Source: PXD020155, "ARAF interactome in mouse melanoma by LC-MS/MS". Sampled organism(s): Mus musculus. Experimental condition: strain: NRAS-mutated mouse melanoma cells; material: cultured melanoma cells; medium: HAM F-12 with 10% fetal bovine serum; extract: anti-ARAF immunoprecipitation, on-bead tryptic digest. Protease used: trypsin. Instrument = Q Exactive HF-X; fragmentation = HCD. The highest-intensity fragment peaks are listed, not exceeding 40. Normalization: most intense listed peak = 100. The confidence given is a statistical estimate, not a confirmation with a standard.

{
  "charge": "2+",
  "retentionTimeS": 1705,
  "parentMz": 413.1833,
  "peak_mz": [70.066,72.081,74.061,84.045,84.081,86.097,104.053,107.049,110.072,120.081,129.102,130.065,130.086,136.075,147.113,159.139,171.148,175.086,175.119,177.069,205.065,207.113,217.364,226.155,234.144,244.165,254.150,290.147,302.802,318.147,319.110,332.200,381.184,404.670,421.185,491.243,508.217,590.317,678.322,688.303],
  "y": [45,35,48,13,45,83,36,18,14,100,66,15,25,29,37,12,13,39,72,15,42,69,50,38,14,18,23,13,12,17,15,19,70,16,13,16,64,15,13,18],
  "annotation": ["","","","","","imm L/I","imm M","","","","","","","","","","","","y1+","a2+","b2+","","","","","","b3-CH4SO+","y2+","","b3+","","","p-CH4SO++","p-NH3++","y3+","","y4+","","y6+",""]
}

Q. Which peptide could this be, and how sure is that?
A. M(ox)GLSMDR
Conf.: 99%

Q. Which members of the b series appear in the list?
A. b2 and b3.